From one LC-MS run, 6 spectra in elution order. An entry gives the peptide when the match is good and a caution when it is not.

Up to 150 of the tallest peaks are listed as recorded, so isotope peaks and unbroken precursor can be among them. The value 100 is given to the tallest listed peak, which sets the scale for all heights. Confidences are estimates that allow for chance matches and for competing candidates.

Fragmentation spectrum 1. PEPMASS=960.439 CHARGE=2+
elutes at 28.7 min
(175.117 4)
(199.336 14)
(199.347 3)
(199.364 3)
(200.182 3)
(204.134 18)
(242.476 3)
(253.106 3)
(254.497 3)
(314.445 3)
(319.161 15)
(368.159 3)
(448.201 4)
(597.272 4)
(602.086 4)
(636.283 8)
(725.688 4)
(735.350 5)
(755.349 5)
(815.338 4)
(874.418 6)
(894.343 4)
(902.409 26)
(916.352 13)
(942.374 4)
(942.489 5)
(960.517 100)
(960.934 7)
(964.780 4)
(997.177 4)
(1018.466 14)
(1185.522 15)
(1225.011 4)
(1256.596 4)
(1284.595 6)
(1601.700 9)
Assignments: 204.13 -> y2; 319.16 -> y3; 448.20 -> y4; 636.28 -> y6; 735.35 -> y7; 1018.47 -> y10; 597.27 -> b5; 902.41 -> b8; 1185.52 -> b11; 1284.60 -> b12; 874.42 -> a8; 1256.60 -> a12
Leading candidate: RDSTHGTFPGEVSTEN[Deamidated]GK
Estimated confidence: probable, 90%

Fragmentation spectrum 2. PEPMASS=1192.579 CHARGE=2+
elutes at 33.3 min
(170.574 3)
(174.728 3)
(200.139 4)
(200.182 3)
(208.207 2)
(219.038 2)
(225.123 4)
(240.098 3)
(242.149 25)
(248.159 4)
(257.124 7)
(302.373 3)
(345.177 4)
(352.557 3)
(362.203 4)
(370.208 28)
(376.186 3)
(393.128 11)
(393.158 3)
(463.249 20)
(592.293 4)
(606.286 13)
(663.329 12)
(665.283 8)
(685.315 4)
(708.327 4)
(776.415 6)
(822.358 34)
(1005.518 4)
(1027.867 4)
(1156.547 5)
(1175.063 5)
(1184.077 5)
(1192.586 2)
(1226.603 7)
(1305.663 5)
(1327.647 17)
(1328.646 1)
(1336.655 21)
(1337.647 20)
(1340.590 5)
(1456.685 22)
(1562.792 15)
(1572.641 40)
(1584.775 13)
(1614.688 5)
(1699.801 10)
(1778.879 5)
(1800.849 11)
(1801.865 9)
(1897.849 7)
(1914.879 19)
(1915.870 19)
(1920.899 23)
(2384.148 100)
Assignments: 248.16 -> y2; 362.20 -> y3; 463.25 -> y4; 592.29 -> y5; 663.33 -> y6; 776.42 -> y7; 1005.52 -> y9; 1305.66 -> y12; 1456.69 -> y13; 1584.78 -> y14; 1699.80 -> y15; 1800.85 -> y16; 242.15 -> b2; 370.21 -> b3; 345.18 -> y3-NH3; 1897.85 -> y17-H2O; 225.12 -> b2-NH3; 1184.08 -> prec-NH3++; 1192.59 -> prec++; 2384.15 -> prec; 1801.87 -> y16 13C
Leading candidate: IQQVDTDKETAQTQLAETNTK with a sodium ion in place of a proton (+21.982 Da); the site is not settled
Estimated confidence: probable, 90%

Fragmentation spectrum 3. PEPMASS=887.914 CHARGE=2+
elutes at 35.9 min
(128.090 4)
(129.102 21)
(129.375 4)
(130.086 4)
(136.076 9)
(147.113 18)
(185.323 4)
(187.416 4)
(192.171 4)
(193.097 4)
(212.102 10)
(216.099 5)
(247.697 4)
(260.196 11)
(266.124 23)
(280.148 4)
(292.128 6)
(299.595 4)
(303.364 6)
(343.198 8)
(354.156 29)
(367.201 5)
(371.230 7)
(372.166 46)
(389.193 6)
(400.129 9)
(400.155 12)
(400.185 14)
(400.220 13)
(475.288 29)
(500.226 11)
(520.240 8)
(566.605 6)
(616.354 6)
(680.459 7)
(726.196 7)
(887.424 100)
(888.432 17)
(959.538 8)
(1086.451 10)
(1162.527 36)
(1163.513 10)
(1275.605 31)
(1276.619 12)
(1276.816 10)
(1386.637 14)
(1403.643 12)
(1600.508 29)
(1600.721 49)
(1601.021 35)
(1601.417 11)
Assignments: 147.11 -> y1; 260.20 -> y2; 475.29 -> y4; 1162.53 -> y10; 1275.61 -> y11; 372.17 -> b3; 500.23 -> b4; 1086.45 -> b9; 129.10 -> y1-H2O; 130.09 -> y1-NH3; 371.23 -> y3-NH3; 1386.64 -> y12-NH3; 354.16 -> b3-H2O; 216.10 -> int SQ; 266.12 -> int HQ; 136.08 -> Y immonium; 1276.62 -> y11 13C
Leading candidate: AYHQLDENN[Deamidated]VDSQLK
Estimated confidence: likely, 70%
Other contenders: AYHQLDEN[Deamidated]NVDSQLK (unlikely, 25%)

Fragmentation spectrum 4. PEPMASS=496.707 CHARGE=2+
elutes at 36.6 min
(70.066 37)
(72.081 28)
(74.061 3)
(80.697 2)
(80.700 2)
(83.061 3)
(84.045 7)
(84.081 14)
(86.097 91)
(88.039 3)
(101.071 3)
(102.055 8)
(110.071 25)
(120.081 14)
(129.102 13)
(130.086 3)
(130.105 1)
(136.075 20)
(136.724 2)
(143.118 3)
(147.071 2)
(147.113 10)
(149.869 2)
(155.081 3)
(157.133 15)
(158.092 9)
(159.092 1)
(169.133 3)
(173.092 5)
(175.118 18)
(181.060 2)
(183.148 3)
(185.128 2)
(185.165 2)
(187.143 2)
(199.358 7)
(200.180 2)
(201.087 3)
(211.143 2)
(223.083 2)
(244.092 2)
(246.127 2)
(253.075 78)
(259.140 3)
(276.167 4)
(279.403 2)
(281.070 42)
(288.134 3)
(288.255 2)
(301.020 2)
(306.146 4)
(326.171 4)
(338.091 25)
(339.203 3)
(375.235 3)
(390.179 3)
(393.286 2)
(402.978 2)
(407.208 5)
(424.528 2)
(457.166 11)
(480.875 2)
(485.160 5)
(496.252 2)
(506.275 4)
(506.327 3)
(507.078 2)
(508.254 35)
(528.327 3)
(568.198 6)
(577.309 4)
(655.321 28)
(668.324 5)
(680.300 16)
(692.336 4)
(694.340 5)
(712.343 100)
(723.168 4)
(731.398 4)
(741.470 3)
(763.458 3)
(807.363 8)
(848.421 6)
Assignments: 175.12 -> y1; 276.17 -> y2; 407.21 -> y3; 508.25 -> y4; 655.32 -> y5; 712.34 -> y6; 281.07 -> b2; 338.09 -> b3; 485.16 -> b4; 158.09 -> y1-NH3; 259.14 -> y2-NH3; 390.18 -> y3-NH3; 568.20 -> b5-H2O; 253.08 -> a2; 457.17 -> a4; 288.13 -> int GFT-H2O; 306.15 -> int GFT; 74.06 -> T immonium; 110.07 -> H immonium; 120.08 -> F immonium
Leading candidate: C[Pyro-carbamidomethyl]HGFTMTR
Estimated confidence: likely, 75%
Other contenders: other (unlikely, 25%)

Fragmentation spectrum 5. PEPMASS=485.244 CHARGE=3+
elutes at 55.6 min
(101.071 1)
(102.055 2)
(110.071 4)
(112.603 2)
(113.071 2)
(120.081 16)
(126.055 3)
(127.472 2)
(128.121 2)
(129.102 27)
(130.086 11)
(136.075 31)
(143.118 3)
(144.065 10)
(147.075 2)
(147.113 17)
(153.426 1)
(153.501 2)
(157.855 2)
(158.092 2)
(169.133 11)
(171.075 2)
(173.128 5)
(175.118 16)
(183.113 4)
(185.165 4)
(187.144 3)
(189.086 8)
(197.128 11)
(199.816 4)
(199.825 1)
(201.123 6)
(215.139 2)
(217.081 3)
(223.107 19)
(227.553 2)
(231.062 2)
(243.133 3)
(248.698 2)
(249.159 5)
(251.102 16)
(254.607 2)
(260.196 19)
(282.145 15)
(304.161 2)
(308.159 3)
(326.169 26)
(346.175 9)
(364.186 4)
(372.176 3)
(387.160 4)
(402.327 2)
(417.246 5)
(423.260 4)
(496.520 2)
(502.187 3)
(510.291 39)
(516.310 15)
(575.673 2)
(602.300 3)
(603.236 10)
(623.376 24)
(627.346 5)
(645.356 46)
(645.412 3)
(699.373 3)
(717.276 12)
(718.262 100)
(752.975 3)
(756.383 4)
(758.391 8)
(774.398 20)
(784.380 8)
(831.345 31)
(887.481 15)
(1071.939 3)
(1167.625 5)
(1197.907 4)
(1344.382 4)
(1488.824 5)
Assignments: 147.11 -> y1; 260.20 -> y2; 423.26 -> y3; 510.29 -> y4; 623.38 -> y5; 217.08 -> b2; 603.24 -> b5; 718.26 -> b6; 831.35 -> b7; 129.10 -> y1-H2O; 130.09 -> y1-NH3; 189.09 -> a2; 173.13 -> int IS-CO; 183.11 -> int IS-H2O; 201.12 -> int IS; 223.11 -> int SY-CO; 231.06 -> int N[Deamidated]D; 251.10 -> int SY; 346.18 -> int ISY-H2O; 364.19 -> int ISY; 387.16 -> int DRN[Deamidated]; 502.19 -> int DRN[Deamidated]D; 136.08 -> Y immonium
Leading candidate: DTDRN[Deamidated]DIISYLK
Estimated confidence: confident, 98%
Protein: Cytochrome c-like protein (Q15EU2)
Protein's organism: Schistosoma mansoni

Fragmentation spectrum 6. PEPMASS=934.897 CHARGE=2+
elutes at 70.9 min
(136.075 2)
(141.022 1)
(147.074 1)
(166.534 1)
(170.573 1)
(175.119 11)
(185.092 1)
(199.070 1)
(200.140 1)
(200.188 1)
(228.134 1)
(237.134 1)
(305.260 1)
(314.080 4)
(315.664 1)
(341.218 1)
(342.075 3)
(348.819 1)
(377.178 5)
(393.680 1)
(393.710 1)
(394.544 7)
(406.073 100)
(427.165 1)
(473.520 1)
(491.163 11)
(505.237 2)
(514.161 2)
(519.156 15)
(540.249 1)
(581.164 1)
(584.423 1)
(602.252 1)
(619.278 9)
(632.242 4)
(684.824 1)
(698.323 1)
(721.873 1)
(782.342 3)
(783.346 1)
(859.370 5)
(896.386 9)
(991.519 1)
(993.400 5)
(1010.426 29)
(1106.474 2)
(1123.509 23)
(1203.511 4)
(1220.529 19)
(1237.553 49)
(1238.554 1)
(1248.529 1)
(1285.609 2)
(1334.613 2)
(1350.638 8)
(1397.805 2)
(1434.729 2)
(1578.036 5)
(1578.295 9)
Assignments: 175.12 -> y1; 377.18 -> y3; 505.24 -> y4; 619.28 -> y5; 782.34 -> y6; 896.39 -> y7; 1010.43 -> y8; 1123.51 -> y9; 1237.55 -> y10; 1350.64 -> y11; 406.07 -> b3; 519.16 -> b4; 632.24 -> b5; 859.37 -> b7; 602.25 -> y5-NH3; 993.40 -> y8-NH3; 1220.53 -> y10-NH3; 342.08 -> b3-CH4SO; 491.16 -> a4; 200.14 -> int LN-CO; 228.13 -> int LN; 341.22 -> int LLN; 136.08 -> Y immonium; 783.35 -> y6 13C; 1238.55 -> y10 13C
Leading candidate: C[Pyro-carbamidomethyl]DM[Oxidation]LLNLNNYNQSDR
Estimated confidence: likely, 75%
Other contenders: other (unlikely, 25%)

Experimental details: Organism: Schistosoma mansoni. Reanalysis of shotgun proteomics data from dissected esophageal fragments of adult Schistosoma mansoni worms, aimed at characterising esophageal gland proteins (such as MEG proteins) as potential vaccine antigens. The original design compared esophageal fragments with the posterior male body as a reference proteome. Sample conditions: material: esophageal fragment of adult worm; time: adult, 45 days after mouse infection. The digestion used trypsin. Run on Q Exactive HF.